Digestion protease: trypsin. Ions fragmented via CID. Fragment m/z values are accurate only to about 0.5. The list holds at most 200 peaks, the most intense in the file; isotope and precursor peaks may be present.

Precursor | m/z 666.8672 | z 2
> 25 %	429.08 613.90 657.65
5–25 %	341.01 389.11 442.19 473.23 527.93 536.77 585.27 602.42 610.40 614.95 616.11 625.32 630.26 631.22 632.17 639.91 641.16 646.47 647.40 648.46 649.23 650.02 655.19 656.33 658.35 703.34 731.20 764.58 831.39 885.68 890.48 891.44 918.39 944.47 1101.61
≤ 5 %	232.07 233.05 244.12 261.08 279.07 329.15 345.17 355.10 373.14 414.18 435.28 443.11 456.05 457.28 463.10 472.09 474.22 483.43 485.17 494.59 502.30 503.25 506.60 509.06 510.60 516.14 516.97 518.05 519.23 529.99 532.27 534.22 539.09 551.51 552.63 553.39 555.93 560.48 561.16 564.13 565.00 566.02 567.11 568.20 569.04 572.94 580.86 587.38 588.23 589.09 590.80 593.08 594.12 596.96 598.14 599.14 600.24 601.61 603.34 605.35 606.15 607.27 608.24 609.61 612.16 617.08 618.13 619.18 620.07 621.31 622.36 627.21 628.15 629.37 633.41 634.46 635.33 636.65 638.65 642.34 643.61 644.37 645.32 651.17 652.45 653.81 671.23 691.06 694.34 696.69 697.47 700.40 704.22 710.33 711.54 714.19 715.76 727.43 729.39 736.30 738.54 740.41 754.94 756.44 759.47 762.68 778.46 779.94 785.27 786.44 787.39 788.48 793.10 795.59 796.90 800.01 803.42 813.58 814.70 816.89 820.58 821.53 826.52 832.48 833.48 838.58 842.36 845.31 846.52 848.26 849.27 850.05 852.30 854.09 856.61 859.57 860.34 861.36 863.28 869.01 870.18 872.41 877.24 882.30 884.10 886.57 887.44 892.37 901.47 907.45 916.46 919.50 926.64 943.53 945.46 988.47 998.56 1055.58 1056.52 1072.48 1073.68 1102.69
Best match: IFQLQTEQIGR - 0.99
PTMs: none
Calculated monoisotopic mass: 1331.7197 Da
Cleavages seen: 7 of 10
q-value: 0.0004
Peak labels: 232.07 [y2] | 345.17 [y3] | 473.23 [y4] | 703.34 [y6] | 831.39 [y7] | 944.47 [y8] | 536.77 [y9++] | 389.11 [b3] | 502.30 [b4] | 630.26 [b5] | 860.34 [b7] | 988.47 [b8] | 1101.61 [b9] | 585.27 [y5-NH3] | 842.36 [b7-H2O] | 657.65 [precursor-H2O++] | 704.22 [y6 13C] | 832.48 [y7 13C] | 861.36 [b7 13C] | 945.46 [y8 13C] | 1102.69 [b9 13C]